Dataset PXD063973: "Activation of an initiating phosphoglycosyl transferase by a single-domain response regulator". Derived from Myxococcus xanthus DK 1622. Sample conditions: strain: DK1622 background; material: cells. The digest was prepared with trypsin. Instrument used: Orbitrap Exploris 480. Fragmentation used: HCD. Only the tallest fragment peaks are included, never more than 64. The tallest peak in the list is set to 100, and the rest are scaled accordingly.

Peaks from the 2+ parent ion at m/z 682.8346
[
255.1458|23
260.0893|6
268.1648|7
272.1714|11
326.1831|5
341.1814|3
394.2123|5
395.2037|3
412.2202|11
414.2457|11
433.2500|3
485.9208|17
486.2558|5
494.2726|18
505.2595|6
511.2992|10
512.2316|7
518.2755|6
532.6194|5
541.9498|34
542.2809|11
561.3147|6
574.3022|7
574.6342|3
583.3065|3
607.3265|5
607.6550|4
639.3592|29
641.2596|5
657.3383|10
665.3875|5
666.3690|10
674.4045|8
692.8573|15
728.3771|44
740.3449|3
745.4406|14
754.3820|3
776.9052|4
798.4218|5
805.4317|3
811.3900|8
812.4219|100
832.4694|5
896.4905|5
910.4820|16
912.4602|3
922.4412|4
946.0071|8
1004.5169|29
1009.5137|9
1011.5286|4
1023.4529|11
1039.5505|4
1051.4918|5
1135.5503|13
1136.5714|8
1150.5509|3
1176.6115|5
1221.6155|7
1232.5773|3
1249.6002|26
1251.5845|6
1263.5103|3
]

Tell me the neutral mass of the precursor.
1363.655 Da [(m/z − 1.00728) × 2].

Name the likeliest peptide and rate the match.
RIYQLASGDMNP
Match probability: 99%

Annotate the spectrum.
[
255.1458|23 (?)
260.0893|6 (?)
268.1648|7 (?)
272.1714|11 (?)
326.1831|5 (?)
341.1814|3 (?)
394.2123|5 (?)
395.2037|3 (?)
412.2202|11 (?)
414.2457|11 (?)
433.2500|3 (b3)
485.9208|17 (?)
486.2558|5 (?)
494.2726|18 (?)
505.2595|6 (?)
511.2992|10 (?)
512.2316|7 (?)
518.2755|6 (?)
532.6194|5 (?)
541.9498|34 (?)
542.2809|11 (?)
561.3147|6 (b4)
574.3022|7 (?)
574.6342|3 (?)
583.3065|3 (?)
607.3265|5 (?)
607.6550|4 (?)
639.3592|29 (?)
641.2596|5 (?)
657.3383|10 (?)
665.3875|5 (?)
666.3690|10 (?)
674.4045|8 (b5)
692.8573|15 (?)
728.3771|44 (?)
740.3449|3 (?)
745.4406|14 (b6)
754.3820|3 (?)
776.9052|4 (?)
798.4218|5 (?)
805.4317|3 (?)
811.3900|8 (?)
812.4219|100 (?)
832.4694|5 (b7)
896.4905|5 (?)
910.4820|16 (?)
912.4602|3 (?)
922.4412|4 (?)
946.0071|8 (?)
1004.5169|29 (b9)
1009.5137|9 (?)
1011.5286|4 (?)
1023.4529|11 (?)
1039.5505|4 (?)
1051.4918|5 (?)
1135.5503|13 (b10)
1136.5714|8 (?)
1150.5509|3 (?)
1176.6115|5 (?)
1221.6155|7 (?)
1232.5773|3 (b11-17)
1249.6002|26 (b11)
1251.5845|6 (?)
1263.5103|3 (?)
]

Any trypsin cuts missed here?
The sequence shows 1: after R1.

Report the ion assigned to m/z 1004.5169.
The peak at m/z 1004.5169 is assigned to b9, which represents the first 9 residues (RIYQLASGD), charge 1+.

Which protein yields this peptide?
Long-chain-fatty-acid CoA ligase (MXAN_1528, Q1DC43), residues 372 to 383.